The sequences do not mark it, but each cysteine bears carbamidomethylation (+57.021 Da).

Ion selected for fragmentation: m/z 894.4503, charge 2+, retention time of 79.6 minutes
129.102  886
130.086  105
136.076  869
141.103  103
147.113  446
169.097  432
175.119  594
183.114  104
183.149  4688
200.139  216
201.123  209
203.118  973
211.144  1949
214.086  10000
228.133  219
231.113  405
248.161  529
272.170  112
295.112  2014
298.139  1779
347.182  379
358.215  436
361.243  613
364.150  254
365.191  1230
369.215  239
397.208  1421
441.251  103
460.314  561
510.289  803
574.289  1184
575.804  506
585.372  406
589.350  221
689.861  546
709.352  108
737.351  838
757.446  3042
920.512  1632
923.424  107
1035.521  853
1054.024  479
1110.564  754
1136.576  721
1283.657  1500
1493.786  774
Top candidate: FM(ox)PIFTDYPAEVLTK
Confidence in the match: 99%
Monoisotopic mass: 1786.8852 Da | Precursor error: +0.5 ppm | Intensity explained: 49% | Bond coverage: 11 of 14 | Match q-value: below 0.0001 | Residues the ladder does not order: F1-M2, P3-I4, P9-A10
Fragment matches:
147.113 y1
248.161 y2
361.243 y3
460.314 y4
589.350 y5
757.446 y7
920.512 y8
1035.521 y9
1136.576 y10
1283.657 y11
1493.786 y13
295.112 b2
129.102 y1-H2O
130.086 y1-NH3
689.861 y12-H2O 2+
231.113 b2-CH4SO
441.251 b4-CH4SO
298.139 int PAE
358.215 int PIF
364.150 int FTD
397.208 int PAEV
510.289 int PAEVL
574.289 int PIFTD
737.351 int PIFTDY
136.076 imm Y

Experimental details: Species sampled: Arabidopsis thaliana. Sample details: strain: Col-0; material: roots; treatment: naphthyl acetic acid; dose: 5 µM; time: 3 days after treatment (17 days growth); medium: 0.3x Murashige and Skoog, 1% sucrose, liquid; extract: anti-GFP co-immunoprecipitation of crosslinked microsomes. Peptides were generated by digestion with trypsin. MS/MS acquired on Q Exactive.